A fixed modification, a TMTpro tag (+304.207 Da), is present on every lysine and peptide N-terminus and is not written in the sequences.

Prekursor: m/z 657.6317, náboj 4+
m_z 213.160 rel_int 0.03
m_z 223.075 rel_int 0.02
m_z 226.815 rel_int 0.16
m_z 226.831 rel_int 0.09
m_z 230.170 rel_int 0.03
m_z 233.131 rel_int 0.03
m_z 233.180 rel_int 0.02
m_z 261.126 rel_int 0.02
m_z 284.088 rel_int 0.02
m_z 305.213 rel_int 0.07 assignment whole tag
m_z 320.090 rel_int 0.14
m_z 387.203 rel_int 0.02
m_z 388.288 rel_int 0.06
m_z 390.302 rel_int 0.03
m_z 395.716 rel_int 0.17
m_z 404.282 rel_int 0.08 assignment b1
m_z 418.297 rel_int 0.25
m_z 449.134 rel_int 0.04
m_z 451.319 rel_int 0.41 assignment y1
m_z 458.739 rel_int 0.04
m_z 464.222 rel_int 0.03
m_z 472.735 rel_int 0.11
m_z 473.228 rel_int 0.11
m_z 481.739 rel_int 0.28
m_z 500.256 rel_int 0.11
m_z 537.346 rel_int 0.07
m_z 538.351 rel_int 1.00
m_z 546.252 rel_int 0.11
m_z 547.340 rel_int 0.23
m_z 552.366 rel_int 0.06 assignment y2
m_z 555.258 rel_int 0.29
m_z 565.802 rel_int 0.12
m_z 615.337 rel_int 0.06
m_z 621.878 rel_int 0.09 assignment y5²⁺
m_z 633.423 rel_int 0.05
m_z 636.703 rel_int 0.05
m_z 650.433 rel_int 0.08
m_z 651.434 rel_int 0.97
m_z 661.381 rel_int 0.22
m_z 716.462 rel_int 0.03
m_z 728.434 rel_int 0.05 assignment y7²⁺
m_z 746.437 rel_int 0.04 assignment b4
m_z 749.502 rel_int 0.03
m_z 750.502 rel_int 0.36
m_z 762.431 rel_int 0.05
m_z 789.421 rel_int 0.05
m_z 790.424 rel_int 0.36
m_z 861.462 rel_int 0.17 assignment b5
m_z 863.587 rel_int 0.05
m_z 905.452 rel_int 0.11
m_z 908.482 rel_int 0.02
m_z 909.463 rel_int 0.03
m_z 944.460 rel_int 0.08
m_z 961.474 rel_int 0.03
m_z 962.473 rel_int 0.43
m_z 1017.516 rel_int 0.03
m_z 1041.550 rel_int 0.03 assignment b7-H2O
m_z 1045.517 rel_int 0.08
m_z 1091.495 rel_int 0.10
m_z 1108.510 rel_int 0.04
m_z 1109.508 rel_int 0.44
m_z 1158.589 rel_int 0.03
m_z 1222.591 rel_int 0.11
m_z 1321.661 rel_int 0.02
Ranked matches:
- VLNDDPTLNVKEETK (very likely, 90%)
Formula: C97[13C]21H198N22[15N]6O37; Calculated mass: 2626.4999 Da; Mass error: -0.9 ppm; Intensity explained: 12%; Backbone bonds with an ion: 7 of 14; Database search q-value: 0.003
Likely co-fragmented peptide: IENENGM(+15.99)IVLSK [z=3] - 538.351 (y2), 547.340 (b2), 651.434 (y3), 661.381 (b3), 750.502 (y4), 790.424 (b4), 863.587 (y5)

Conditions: The proteins underwent trypsin digestion. The data come from Orbitrap Fusion Lumos.